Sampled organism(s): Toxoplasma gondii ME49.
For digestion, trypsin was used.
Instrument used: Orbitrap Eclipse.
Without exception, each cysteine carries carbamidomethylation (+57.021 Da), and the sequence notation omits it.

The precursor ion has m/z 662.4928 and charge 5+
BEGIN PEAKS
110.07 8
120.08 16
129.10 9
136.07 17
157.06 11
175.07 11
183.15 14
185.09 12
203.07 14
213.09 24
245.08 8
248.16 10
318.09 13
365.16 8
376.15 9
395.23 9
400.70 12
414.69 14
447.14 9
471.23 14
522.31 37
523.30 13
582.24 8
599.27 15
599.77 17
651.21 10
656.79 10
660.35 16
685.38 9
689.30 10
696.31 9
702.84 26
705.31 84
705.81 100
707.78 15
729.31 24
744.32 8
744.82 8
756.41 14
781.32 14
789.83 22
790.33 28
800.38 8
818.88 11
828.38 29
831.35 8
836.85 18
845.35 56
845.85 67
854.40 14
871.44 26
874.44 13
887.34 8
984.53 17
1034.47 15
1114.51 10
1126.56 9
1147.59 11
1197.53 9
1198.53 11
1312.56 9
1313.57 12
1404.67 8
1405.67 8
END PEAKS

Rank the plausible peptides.
SDDEETDEKHLDFQPLPDYCDVHQFTK (prob. 0.99)

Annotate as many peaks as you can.
  705.81 y(11)++ 13C
  705.31 y(11)++
  845.85 b(14)++ 13C
  845.35 b(14)++
  136.07 Y immonium
  599.77 y(9)++ 13C
  660.35 y(5)
  120.08 F immonium
  1034.47 y(8)
  599.27 y(9)++
  707.78 b(12)++
  203.07 b(2)
  781.32 b(13)++
  318.09 b(3)
  874.44 y(7)
  1198.53 y(9) 13C
  175.07 a(2)
  651.21 int(PDYCD)
  656.79 y(10)++
  248.16 y(2)
  376.15 int(PDY)
  696.31 y(11)-H2O++
  395.23 y(3)
  129.10 y(1)-H2O
  1312.56 y(10)
  447.14 b(4)
  1197.53 y(9)
  110.07 H immonium
Apparently also in the isolation window: SHHYGFVLAGSSPCYLDAYPLHR (4+), giving y(4) 522.31, b(5) 582.24, y(5) 685.38, b(6) 729.31, y(6) 756.41, b(7) 828.38, y(7) 871.44, y(8) 984.53, y(9) 1147.59, y(11) 1404.67